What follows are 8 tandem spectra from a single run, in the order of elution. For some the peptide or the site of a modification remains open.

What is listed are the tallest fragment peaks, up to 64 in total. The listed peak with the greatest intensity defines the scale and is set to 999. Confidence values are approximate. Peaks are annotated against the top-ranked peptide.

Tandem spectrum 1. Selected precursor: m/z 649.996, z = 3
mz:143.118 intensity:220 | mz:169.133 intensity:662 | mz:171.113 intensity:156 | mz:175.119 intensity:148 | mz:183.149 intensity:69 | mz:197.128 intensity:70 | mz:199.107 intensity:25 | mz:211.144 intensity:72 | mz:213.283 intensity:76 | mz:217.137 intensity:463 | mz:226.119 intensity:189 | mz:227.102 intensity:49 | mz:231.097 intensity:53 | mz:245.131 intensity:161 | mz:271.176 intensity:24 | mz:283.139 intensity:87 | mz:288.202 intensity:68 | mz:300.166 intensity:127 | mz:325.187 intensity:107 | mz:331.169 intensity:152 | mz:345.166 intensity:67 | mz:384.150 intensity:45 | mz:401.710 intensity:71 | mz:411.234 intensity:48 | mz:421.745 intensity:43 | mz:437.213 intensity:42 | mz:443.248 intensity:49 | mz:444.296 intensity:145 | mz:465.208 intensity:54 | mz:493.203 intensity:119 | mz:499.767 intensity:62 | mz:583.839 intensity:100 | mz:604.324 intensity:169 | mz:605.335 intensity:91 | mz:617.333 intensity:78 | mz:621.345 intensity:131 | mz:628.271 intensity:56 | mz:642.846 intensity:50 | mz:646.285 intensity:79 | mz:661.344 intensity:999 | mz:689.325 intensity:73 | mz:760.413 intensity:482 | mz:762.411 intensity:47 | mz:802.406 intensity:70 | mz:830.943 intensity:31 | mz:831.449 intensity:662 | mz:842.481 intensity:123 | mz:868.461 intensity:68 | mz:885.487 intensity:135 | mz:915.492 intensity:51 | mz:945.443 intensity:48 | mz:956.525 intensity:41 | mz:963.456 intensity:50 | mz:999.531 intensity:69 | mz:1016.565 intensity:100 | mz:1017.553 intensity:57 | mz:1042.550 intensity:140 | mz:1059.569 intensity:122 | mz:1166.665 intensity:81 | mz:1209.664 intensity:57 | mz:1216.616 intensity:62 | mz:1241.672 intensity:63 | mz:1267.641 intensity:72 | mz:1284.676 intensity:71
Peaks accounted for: {"175.119": "y1", "288.202": "y2", "444.296": "y4", "604.324": "y5", "661.344": "y6", "760.413": "y7", "831.449": "y8", "1059.569": "y10", "1284.676": "y12", "642.846": "y12^2", "245.131": "b2", "271.176": "y2-17", "1042.550": "y10-17", "646.285": "b7-18", "217.137": "a2", "143.118": "internal AV-28", "171.113": "internal AV", "226.119": "internal PQ", "283.139": "internal PQG", "300.166": "internal GK(+43.01)A"}
Top hit: LMTGSSSPQGK(+43.01)AVGC(+57.02)GVLR (confidence 0.90)
Elemental formula: C79H138N26O27S2
Precursor neutral mass: 1946.966 Da

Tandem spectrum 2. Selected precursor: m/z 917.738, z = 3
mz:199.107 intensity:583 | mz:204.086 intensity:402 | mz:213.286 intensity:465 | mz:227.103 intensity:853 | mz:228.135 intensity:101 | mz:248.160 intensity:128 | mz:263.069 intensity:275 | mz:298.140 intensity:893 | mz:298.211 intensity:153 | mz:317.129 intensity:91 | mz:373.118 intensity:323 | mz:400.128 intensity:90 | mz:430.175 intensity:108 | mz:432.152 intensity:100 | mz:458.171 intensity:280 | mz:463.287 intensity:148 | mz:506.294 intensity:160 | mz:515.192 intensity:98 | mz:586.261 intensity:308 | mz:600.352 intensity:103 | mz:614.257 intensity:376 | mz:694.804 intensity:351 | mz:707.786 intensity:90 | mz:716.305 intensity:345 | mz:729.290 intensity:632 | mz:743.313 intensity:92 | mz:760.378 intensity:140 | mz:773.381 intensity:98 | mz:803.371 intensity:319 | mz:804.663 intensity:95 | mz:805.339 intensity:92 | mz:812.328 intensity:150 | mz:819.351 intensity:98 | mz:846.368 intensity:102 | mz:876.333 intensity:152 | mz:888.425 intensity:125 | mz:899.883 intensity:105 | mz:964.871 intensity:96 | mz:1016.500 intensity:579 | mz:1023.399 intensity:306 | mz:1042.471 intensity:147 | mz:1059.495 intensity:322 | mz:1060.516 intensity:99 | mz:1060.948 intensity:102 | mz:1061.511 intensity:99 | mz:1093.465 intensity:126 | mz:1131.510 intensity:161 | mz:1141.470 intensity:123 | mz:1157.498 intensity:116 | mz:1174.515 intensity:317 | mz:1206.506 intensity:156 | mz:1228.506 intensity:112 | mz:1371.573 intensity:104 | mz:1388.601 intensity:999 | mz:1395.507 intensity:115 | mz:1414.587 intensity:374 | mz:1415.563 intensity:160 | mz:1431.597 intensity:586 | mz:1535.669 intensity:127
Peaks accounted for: nothing assigned
Top hit: not identified
Precursor neutral mass: 2750.192 Da

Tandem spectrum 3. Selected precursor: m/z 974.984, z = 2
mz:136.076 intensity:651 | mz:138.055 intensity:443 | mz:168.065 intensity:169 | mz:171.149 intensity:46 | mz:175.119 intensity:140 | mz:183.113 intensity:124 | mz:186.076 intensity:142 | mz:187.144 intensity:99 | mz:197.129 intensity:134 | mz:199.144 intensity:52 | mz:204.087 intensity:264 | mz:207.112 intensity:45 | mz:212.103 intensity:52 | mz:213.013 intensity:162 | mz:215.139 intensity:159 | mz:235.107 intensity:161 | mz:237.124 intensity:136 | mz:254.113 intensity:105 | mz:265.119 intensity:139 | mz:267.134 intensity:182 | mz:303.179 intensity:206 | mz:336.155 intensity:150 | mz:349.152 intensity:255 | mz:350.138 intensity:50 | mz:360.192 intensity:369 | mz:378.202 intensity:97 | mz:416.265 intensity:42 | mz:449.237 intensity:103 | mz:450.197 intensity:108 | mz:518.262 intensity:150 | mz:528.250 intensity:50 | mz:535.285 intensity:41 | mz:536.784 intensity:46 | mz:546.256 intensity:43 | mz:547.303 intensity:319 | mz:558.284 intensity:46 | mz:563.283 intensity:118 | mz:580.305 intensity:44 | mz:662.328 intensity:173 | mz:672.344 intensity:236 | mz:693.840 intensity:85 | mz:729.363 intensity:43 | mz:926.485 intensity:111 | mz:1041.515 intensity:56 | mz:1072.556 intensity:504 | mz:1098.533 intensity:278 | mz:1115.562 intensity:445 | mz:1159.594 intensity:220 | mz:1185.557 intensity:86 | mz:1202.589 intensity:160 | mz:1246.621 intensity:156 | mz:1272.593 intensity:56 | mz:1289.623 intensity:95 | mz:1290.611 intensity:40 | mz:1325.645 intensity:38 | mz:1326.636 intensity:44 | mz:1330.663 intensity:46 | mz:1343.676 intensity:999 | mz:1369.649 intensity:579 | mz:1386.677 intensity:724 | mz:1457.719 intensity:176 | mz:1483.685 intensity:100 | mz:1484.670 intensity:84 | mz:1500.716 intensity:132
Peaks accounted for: {"175.119": "y1", "303.179": "y3", "416.265": "y4", "547.303": "y5", "662.328": "y6", "1115.562": "y10", "558.284": "y10^2", "1202.589": "y11", "1289.623": "y12", "1386.677": "y13", "693.840": "y13^2", "1500.716": "y14", "215.139": "b2", "378.202": "b3", "449.237": "b4", "563.283": "b5", "1185.557": "y11-17", "1272.593": "y12-17", "1369.649": "y13-17", "1483.685": "y14-17", "197.129": "b2-18", "360.192": "b3-18", "546.256": "b5-17", "729.363": "b7-18", "1098.533": "b11-18", "187.144": "a2", "535.285": "a5", "207.112": "internal YA-28", "212.103": "internal NP", "235.107": "internal YA", "237.124": "internal TY-28", "265.119": "internal TY", "336.155": "internal TYA", "349.152": "internal YAN", "450.197": "internal TYAN", "136.076": "imm. Y"}
Top hit: ITYANPSSPNAK(+43.01)DMLGAR (confidence 0.75) or another sequence or form (confidence 0.25)
Precursor neutral mass: 1947.953 Da

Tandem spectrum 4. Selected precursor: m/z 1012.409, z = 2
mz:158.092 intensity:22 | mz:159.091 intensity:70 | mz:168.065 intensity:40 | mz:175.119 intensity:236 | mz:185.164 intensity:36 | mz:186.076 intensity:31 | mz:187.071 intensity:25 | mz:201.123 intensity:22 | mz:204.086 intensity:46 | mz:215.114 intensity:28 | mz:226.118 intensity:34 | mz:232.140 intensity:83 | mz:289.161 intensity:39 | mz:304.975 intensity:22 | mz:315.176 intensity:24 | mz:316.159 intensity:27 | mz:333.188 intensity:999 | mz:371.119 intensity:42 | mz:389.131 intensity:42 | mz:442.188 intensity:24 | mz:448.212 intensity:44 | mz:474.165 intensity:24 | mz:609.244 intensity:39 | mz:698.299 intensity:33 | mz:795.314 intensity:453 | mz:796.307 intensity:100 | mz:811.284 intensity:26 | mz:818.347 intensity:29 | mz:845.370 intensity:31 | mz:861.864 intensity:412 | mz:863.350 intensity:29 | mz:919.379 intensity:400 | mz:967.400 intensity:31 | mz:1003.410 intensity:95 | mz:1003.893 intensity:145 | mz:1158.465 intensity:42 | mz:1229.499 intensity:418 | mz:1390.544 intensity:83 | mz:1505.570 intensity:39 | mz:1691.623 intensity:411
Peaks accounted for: {"175.119": "y1", "232.140": "y2", "333.188": "y3", "448.212": "y4", "1158.465": "y10", "1229.499": "y11", "818.347": "y15^2", "861.864": "y16^2", "919.379": "y17^2", "187.071": "b2", "389.131": "b4", "795.314": "b8", "1691.623": "b16", "158.092": "y1-17", "215.114": "y2-17", "315.176": "y3-18", "316.159": "y3-17", "863.350": "y7-18", "371.119": "b4-18", "1003.410": "prec-18^2", "1003.893": "prec-17^2", "159.091": "imm. W"}
Top hit: ADDSVLGDAGGYSC(+57.02)WDTGR plus a sodium ion in place of a proton (+21.982 Da), site not determined (confidence 0.90)
Precursor neutral mass: 2022.803 Da

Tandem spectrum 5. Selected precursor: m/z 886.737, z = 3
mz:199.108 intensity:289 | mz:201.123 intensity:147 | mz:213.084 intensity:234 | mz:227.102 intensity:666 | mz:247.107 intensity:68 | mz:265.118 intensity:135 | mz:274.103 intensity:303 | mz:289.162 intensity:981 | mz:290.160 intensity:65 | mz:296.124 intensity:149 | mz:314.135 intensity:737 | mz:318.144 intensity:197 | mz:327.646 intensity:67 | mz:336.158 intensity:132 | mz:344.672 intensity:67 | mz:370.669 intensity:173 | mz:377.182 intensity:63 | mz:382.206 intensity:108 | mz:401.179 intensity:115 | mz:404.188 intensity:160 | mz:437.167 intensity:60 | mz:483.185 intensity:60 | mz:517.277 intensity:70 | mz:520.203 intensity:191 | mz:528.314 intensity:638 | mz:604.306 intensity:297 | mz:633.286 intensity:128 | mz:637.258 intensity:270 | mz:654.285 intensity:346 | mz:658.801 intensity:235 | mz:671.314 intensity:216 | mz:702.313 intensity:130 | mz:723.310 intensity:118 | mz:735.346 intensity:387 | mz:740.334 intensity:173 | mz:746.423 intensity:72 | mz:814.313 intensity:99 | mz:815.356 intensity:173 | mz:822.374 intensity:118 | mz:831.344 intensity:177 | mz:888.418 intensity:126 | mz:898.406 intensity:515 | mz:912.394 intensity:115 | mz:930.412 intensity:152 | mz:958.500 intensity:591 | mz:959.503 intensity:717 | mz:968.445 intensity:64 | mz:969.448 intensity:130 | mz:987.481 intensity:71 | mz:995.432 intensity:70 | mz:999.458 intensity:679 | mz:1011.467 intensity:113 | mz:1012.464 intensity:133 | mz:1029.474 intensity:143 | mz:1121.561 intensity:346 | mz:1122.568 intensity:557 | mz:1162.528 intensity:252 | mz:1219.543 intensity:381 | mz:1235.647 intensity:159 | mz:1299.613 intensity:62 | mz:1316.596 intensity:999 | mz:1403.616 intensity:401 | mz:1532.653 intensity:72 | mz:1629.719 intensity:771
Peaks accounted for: {"289.162": "y3", "404.188": "y4", "517.277": "y5", "604.306": "y6", "735.346": "y7", "898.406": "y8", "999.458": "y9", "1162.528": "y10", "1219.543": "y11", "1316.596": "y12", "658.801": "y12^2", "1403.616": "y13", "702.313": "y13^2", "1532.653": "y14", "1629.719": "y15", "815.356": "y15^2", "671.314": "b5", "336.158": "b5^2", "831.344": "b6", "930.412": "b7", "1029.474": "b8", "483.185": "b4-17", "654.285": "b5-17", "327.646": "b5-17^2", "814.313": "b6-17", "912.394": "b7-18", "1011.467": "b8-18", "1012.464": "b8-17", "740.334": "b13-17^2", "199.108": "internal PE-28", "201.123": "internal SL", "227.102": "internal PE", "247.107": "internal YT-18", "265.118": "internal YT", "296.124": "internal PES-18", "314.135": "internal PES", "318.144": "internal PGY"}
Top hit: QEQNK(+43.01)C(+57.02)VVPESPGYTYMSLDGGR (confidence 0.90)
Elemental formula: C111H172N32O40S2
Precursor neutral mass: 2657.189 Da

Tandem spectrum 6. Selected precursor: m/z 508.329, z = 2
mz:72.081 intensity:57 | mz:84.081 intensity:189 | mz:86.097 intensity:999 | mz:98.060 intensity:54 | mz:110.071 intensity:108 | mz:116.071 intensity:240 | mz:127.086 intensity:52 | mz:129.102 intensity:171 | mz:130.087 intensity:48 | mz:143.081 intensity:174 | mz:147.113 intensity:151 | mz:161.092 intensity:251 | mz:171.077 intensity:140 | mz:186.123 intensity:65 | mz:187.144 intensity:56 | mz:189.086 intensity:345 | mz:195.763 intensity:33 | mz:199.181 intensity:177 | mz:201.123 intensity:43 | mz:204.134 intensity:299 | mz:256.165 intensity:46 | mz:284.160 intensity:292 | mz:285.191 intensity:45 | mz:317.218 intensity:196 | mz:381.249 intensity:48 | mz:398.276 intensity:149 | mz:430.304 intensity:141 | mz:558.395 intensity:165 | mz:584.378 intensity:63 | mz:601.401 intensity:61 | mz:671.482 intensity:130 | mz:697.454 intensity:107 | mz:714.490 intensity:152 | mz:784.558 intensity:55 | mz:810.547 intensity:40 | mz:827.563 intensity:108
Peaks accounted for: {"147.113": "y1", "204.134": "y2", "317.218": "y3", "430.304": "y4", "601.401": "y5", "714.490": "y6", "827.563": "y7", "189.086": "b2", "129.102": "y1-18", "130.087": "y1-17", "186.123": "y2-18", "584.378": "y5-17", "697.454": "y6-17", "810.547": "y7-17", "171.077": "b2-18", "284.160": "b3-18", "161.092": "a2", "285.191": "internal IK(+43.01)", "398.276": "internal LIK(+43.01)", "84.081": "imm. K-17", "86.097": "imm. L/I"}
Top hit: STLIK(+43.01)LLGK (confidence 0.90)
Elemental formula: C46H86N12O13
Precursor neutral mass: 1014.643 Da

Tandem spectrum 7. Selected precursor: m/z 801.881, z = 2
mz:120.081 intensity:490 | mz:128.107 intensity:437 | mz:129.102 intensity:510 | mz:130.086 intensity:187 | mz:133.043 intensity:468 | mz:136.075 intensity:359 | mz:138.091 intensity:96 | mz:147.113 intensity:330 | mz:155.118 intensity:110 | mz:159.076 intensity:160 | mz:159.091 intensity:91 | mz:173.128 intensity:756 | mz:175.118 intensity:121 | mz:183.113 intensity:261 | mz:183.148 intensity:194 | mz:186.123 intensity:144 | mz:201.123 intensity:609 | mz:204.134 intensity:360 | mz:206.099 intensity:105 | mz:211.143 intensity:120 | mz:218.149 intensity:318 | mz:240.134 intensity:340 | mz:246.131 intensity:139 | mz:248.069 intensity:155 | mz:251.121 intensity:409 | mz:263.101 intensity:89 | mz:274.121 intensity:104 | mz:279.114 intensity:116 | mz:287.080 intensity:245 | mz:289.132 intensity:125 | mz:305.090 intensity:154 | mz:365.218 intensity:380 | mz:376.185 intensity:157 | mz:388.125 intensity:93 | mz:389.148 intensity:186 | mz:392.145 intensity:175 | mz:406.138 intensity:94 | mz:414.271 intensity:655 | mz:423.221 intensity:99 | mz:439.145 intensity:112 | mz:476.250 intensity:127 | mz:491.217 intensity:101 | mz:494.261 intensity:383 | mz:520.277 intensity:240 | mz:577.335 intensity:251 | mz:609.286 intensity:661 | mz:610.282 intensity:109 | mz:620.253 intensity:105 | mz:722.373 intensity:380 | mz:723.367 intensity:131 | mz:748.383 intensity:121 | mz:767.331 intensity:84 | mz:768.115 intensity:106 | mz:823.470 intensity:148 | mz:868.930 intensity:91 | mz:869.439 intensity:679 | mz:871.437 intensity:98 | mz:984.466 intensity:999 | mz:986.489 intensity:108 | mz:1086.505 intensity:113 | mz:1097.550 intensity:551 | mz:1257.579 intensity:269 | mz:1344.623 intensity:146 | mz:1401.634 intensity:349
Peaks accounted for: {"147.113": "y1", "218.149": "y2", "365.218": "y3", "494.261": "y4", "609.286": "y5", "722.373": "y6", "869.439": "y7", "984.466": "y8", "1097.550": "y9", "1257.579": "y10", "1344.623": "y11", "1401.634": "y12", "201.123": "b2", "129.102": "y1-18", "130.086": "y1-17", "476.250": "y4-18", "183.113": "b2-18", "240.134": "b3-18", "173.128": "a2", "159.076": "internal TG", "248.069": "internal SC(+57.02)", "263.101": "internal DF", "274.121": "internal C(+57.02)L", "287.080": "internal GSC(+57.02)-18", "305.090": "internal GSC(+57.02)", "376.185": "internal LDF", "389.148": "internal C(+57.02)LD", "392.145": "internal DEF", "406.138": "internal TGSC(+57.02)", "120.081": "imm. F", "133.043": "imm. C(cam)"}
Top hit: VTGSC(+57.02)LDFIDEFAK as its M+1 isotope (confidence 0.99)
Elemental formula: C71H108N16O24S
Precursor neutral mass: 1601.747 Da (M+1 peak)

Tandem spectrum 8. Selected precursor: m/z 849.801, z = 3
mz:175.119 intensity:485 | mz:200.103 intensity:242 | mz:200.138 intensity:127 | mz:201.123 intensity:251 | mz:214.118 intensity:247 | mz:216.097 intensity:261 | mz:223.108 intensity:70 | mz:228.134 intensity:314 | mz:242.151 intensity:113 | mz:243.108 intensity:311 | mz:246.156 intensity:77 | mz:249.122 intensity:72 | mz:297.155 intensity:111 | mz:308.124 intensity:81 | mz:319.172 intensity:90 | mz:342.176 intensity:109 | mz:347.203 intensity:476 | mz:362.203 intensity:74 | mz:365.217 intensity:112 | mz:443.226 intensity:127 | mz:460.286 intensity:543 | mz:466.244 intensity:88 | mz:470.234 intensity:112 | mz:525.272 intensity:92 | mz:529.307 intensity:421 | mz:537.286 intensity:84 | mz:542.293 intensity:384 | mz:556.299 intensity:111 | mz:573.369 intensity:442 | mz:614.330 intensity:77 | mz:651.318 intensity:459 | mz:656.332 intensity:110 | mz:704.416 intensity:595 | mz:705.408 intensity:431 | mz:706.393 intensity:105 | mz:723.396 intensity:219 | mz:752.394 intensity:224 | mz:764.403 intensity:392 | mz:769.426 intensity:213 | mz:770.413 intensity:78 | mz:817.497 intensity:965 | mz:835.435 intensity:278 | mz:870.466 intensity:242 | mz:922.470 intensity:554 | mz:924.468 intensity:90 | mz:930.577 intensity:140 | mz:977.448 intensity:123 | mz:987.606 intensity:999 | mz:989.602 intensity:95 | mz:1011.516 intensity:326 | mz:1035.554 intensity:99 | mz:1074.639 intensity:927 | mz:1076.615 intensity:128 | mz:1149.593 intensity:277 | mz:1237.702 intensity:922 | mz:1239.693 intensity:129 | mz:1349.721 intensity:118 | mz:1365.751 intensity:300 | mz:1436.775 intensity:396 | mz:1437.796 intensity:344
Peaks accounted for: {"175.119": "y1", "246.156": "y2", "347.203": "y3", "460.286": "y4", "573.369": "y5", "704.416": "y6", "817.497": "y7", "930.577": "y8", "987.606": "y9", "1074.639": "y10", "1237.702": "y11", "1365.751": "y12", "1436.775": "y13", "214.118": "b2", "542.293": "b5", "656.332": "b6", "769.426": "b7", "1011.516": "b9", "529.307": "y10-17^2", "297.155": "b3-18", "525.272": "b5-17", "752.394": "b7-17", "200.103": "internal AQ", "200.138": "internal NI-28", "216.097": "internal NT", "228.134": "internal NI", "243.108": "internal NQ", "308.124": "internal YSG", "342.176": "internal NIN", "443.226": "internal NTNI", "470.234": "internal NINQ"}
Top hit: VNTNININQVAQYSGILMLITAR as its M+1 isotope (confidence 0.99)
Elemental formula: C111H188N32O34S
Precursor neutral mass: 2546.381 Da (M+1 peak)

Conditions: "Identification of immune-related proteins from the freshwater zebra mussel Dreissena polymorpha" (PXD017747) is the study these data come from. In terms of species, the sample is from Dreissena polymorpha. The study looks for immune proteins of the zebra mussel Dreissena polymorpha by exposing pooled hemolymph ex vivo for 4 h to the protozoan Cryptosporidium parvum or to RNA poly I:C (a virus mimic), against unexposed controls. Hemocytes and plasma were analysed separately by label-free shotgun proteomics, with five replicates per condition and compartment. Protease used: trypsin. Instrument = Q Exactive HF.